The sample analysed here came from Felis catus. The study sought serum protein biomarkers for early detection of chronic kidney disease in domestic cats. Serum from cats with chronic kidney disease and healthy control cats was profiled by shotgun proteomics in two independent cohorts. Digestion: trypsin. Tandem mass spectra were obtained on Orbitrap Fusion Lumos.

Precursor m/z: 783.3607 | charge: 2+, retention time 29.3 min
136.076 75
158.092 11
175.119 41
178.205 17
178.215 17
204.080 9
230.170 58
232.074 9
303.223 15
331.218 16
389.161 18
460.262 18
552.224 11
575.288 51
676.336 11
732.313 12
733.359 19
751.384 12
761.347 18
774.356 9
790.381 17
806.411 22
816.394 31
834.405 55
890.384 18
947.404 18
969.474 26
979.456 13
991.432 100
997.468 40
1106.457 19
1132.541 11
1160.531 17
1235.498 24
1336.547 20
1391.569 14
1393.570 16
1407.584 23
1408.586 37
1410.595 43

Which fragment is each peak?
175.119 → y_1 +R
732.313 → y_5
991.432 → y_8 +SAT
1106.457 → y_9 +D
1235.498 → y_10 +E
331.218 → b_1 +(+229.16)-T
460.262 → b_2 +E
575.288 → b_3 +D
733.359 → b_5 +SA
834.405 → b_6 +T
997.468 → b_7 +Y
1160.531 → b_8 +Y
158.092 → y_1-NH3
389.161 → y_3-NH3
552.224 → y_4-NH3
816.394 → b_6-H2O
979.456 → b_7-H2O
303.223 → a_1
806.411 → a_6
969.474 → a_7
1132.541 → a_8
774.356 → parent-H2O²⁺
204.080 → internal C(+57.02)A-CO
232.074 → internal C(+57.02)A
136.076 → Imm-Y
230.170 → tag ion

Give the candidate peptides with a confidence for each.
(+229.16)-TEDSATYYC(+57.02)AR - very strong

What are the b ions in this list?
b1, b2, b3, b5, b6, b7 and b8.

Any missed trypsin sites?
No site was missed.

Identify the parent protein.
IgH variable region (A0A291NGW3), residues 107 to 117.

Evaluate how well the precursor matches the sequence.
+2.4 ppm, based on a calculated m/z of 783.3588.